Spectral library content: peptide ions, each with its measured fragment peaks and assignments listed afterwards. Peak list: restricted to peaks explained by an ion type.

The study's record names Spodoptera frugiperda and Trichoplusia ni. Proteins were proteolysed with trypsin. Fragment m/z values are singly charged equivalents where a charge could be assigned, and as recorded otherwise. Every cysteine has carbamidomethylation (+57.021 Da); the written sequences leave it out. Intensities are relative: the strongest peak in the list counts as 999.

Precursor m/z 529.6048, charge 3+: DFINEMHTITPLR
- 110.0715 : 393 Imm-H
- 120.0809 : 999 Imm-F
- 158.0922 : 63 y(1)-NH3
- 175.1188 : 553 y(1)
- 183.1487 : 59 int(PL-CO)
- 200.1391 : 104 int(IN-CO)
- 211.1441 : 51 int(PL)
- 216.0974 : 59 int(NE-CO)
- 228.1337 : 106 int(IN)
- 235.1074 : 819 a(2)
- 239.1138 : 52 int(HT)
- 244.0926 : 125 int(NE)
- 263.1019 : 142 b(2)
- 288.2025 : 76 y(2)
- 357.1756 : 73 int(INE)
- 368.2268 : 66 y(3)-NH3
- 385.2556 : 103 y(3)
- 486.3035 : 160 y(4)
- 599.3875 : 161 y(5)
- 700.4336 : 333 y(6)
- 819.4814 : 237 y(7)-H2O
- 837.4954 : 365 y(7)
- 968.5367 : 62 y(8)
- 1193.6000 : 51 y(10)-H2O
- 1211.6169 : 76 y(10)
Probability correct: 99%

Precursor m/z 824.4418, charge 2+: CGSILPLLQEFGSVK
- 120.0809 : 67 Imm-F
- 129.1024 : 42 y(1)-H2O
- 130.0867 : 31 y(1)-NH3
- 133.0431 : 99 a(1)
- 147.1128 : 63 y(1)
- 173.1286 : 41 int(SI-CO)
- 183.1492 : 111 int(LP-CO)
- 190.0647 : 28 a(2)
- 201.1230 : 54 int(SI)
- 211.1441 : 126 int(LP)
- 218.0593 : 253 b(2)
- 240.1342 : 99 int(GSI-H2O)
- 242.1501 : 29 int(LQ)
- 258.1083 : 26 int(QE)
- 258.1446 : 50 int(GSI)
- 277.0955 : 38 a(3)
- 287.0811 : 595 b(3)-H2O
- 305.0911 : 644 b(3)
- 324.2281 : 71 int(ILP)
- 371.2305 : 38 int(GSIL)
- 390.1808 : 148 a(4)
- 390.2343 : 73 y(4)
- 400.1646 : 361 b(4)-H2O
- 418.1757 : 166 b(4)
- 452.2868 : 68 int(PLLQ)
- 513.2485 : 35 b(5)-H2O
- 537.3024 : 171 y(5)
- 581.3290 : 94 int(PLLQE)
- 666.3434 : 117 y(6)
- 728.3986 : 49 int(PLLQEF)
- 777.3792 : 47 y(7)-NH3
- 794.4040 : 102 y(7)
- 907.4855 : 161 y(8)
- 1020.5665 : 57 y(9)
- 1099.6097 : 79 y(10)-H2O
- 1117.6245 : 999 y(10)
- 1230.7072 : 199 y(11)
- 1343.7904 : 26 y(12)
Probability correct: 99%